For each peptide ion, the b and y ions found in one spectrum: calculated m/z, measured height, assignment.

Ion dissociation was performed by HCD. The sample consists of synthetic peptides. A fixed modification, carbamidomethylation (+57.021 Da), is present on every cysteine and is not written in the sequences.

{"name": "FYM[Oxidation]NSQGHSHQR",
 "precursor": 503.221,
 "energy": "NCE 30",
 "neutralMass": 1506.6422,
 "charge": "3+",
 "productMz": [175.119,264.138,311.139,361.178,440.236,458.174,468.723,525.745,527.268,599.263,664.327,680.794,721.349,849.407],
 "rel_int": [90,28,115,36,45,38,166,436,132,1000,37,405,160,45],
 "ann": ["y1","y4++","b2","y6++","y3","b3","y8++","y9++","y4","y10++","y5","y11++","y6","y7"]}

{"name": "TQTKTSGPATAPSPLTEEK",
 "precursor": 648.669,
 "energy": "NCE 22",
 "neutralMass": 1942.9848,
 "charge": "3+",
 "productMz": [147.113,230.114,276.155,358.695,401.209,405.198,436.727,450.737,459.256,486.256,487.251,506.246,522.770,536.780,560.304,571.296,620.825,704.357,716.383,743.375,803.415,807.423,872.447,900.467,971.504,973.495,1044.532,1072.552],
 "rel_int": [9,20,14,25,22,15,53,598,18,145,208,18,130,15,11,11,11,49,112,10,39,10,84,1000,67,56,156,40],
 "ann": ["y1","b2","y2","y6++","b8++","y3","b9++","y8++","b4","y9++","b10++","y4","b11++","y10++","b5","b12++","y12++","b7","y6","y15++","y7","y16++","b9","y8","y9","b10","b11","y10"]}

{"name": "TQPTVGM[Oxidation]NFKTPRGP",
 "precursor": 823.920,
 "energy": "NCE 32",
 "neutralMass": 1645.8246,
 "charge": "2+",
 "productMz": [230.114,327.166,329.193,426.246,428.214,527.294,532.271,560.776,560.782,610.316,655.389,660.840,709.366,802.457,916.500,1063.535,1120.546,1120.557,1219.625,1221.593,1320.673,1417.726],
 "rel_int": [361,9,16,277,19,185,9,62,62,84,87,67,1000,53,80,29,168,168,40,17,30,215],
 "ann": ["b2","b3","y3","y4","b4","y5","y9++","b10++","y10++","y11++","y6","y12++","y13++","y7","y8","y9","b10","y10","y11","b11","y12","y13"]}

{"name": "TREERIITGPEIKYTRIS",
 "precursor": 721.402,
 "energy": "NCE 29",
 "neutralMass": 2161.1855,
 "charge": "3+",
 "productMz": [258.156,336.675,387.199,449.759,516.241,528.793,577.320,582.325,632.848,639.346,641.841,698.383,762.431,767.441,823.983,843.962,880.525,888.504,953.026,1106.620,1163.642],
 "rel_int": [154,420,240,150,170,408,160,221,196,718,1000,405,286,592,396,197,503,501,449,241,205],
 "ann": ["b2","b5++","b3","b7++","b4","b9++","b10++","y10++","y11++","y5","b11++","b12++","b13++","y6","y14++","b14++","y7","y15++","y16++","y9","y10"]}

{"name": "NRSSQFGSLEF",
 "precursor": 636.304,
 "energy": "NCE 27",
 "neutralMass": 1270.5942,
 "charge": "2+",
 "productMz": [166.086,271.151,295.129,358.183,360.675,389.186,408.213,432.702,445.215,489.244,495.245,552.266,553.765,573.274,699.335,720.342,777.364,864.396,977.480,1001.457,1106.522],
 "rel_int": [406,59,154,23,28,57,44,222,47,138,10,20,100,341,52,335,280,845,1000,8,444],
 "ann": ["y1","b2","y2","b3","b6++","b7++","y3","b8++","b4","b9++","y4","y5","b10++","b5","y6","b6","b7","b8","b9","y9","b10"]}

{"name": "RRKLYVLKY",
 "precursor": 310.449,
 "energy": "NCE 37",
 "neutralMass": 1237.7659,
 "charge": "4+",
 "productMz": [157.108,182.081,221.156,277.698,310.176,313.210,359.230,408.764,423.260,441.304,554.389,717.452],
 "rel_int": [217,130,1000,289,971,307,389,117,101,83,338,99],
 "ann": ["b2++","y1","b3++","b4++","y2","b2","b5++","b6++","y3","b3","b4","b5"]}